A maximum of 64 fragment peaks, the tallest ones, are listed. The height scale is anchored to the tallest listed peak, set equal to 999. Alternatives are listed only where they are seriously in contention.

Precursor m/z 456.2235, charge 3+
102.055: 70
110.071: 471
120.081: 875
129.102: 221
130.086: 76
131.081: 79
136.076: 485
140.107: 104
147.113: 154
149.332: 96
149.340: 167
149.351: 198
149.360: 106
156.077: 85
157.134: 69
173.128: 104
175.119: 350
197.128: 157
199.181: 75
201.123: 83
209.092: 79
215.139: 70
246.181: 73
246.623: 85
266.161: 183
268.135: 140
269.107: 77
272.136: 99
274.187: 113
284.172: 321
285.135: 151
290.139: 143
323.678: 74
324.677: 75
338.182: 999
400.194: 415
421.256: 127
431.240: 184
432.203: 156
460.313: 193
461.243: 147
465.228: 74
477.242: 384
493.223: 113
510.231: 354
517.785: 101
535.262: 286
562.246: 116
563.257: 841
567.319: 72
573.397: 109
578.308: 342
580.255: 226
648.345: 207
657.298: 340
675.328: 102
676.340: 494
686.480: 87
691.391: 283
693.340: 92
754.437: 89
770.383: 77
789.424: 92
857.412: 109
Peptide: QLMHSLFGDYR, secure, 99%
Modifications: none; Elemental formula: C61H91N17O17S; Precursor mass error: -0.9 ppm; Intensity explained: 45%; Organism: Homo sapiens; Order taken from the database: Q1-L2, M3-H4, G8-D9
Ions assigned:
110.071 → immonium H
120.081 → immonium F
136.076 → immonium Y
173.128 → int(SL-CO)
175.119 → y1
201.123 → int(SL)
246.623 → b4-H2O++
269.107 → int(MH)
290.139 → b5-H2O++
338.182 → y2
493.223 → b4-NH3
510.231 → y4
563.257 → y9++
580.255 → b5-NH3
657.298 → y5
693.340 → b6-NH3
770.383 → y6
857.412 → y7

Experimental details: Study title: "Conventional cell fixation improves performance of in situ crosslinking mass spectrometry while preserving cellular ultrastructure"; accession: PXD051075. Species in the dataset: Escherichia coli and Homo sapiens. Recorded for this sample: strain: A549; material: cells; treatment: no fixation; dose: 1 mM labeling reagent; time: 30 min labeling; medium: Ham's F-12K with 10% FBS. The digest was prepared with trypsin. The fragmentation method was HCD, and the measurements were made on Orbitrap Eclipse.